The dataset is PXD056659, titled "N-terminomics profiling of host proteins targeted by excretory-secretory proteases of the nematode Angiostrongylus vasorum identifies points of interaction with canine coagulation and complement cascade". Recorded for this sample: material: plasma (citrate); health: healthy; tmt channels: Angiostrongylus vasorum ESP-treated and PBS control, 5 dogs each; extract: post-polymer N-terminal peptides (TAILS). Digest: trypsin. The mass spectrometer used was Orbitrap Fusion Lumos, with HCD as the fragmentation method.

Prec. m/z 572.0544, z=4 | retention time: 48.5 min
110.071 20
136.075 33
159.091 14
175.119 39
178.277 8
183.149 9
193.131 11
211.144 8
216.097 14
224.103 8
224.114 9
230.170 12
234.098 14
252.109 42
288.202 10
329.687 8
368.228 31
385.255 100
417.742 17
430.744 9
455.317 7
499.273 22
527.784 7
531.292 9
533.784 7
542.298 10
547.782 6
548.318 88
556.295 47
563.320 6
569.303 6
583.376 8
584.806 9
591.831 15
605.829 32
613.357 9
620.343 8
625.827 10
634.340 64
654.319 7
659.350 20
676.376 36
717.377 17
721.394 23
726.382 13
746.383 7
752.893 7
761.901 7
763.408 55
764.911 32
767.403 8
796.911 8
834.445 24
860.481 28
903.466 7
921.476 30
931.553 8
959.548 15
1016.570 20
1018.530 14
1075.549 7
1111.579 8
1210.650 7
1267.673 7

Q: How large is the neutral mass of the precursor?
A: Result 2284.188 Da; calc: (m/z − 1.00728) × 4.

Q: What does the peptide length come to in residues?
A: It has 19 residues.

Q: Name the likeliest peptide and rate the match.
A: GGHPK[TMT6plex]QYNVGPSASQYPLR
Certainty: 99%

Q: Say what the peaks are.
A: y3 (385.255), y4 (548.318), b10^2+ (634.340), y6 (763.408), b8^2+ (556.295), b3 (252.109), y1 (175.119), y5 (676.376), imm(Y) (136.075), b9^2+ (605.829), y3-NH3 (368.228), y8 (921.476), internal PK[TMT6plex]QYN (860.481), y7 (834.445), b7^2+ (499.273), imm(H) (110.071), y5-NH3 (659.350), b6^2+ (417.742), b12-H2O^2+ (717.377), internal PK[TMT6plex]QYNV (959.548), y9 (1018.530), internal SQ (216.097), b3-H2O (234.098), b12^2+ (726.382), whole tag (230.170), y3^2+ (193.131), y2 (288.202), b10-NH3^2+ (625.827), internal PL-CO (183.149), a3 (224.114), y4-NH3 (531.292), internal PL (211.144), internal PK[TMT6plex]Q (583.376), b8 (1111.579), b10 (1267.673), b13-H2O^2+ (752.893), y6-NH3 (746.383), b13^2+ (761.901), b9 (1210.650), internal PK[TMT6plex] (455.317), y10 (1075.549), y8-H2O (903.466), b8-NH3^2+ (547.782)

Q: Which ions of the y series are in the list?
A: y1, y2, y3, y4, y5, y6, y7, y8, y9 and y10.

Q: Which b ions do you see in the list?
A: b3, b6, b7, b8, b9, b10, b12 and b13.

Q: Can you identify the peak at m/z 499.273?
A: The peak at m/z 499.273 is the ion b7^2+, which here means the first 7 residues (GGHPKQY), charge 2+.

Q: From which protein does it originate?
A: Fibronectin (FN1, Q28275, Canis lupus), residues 1000 to 1018 (other genes whose proteins hold it: 1).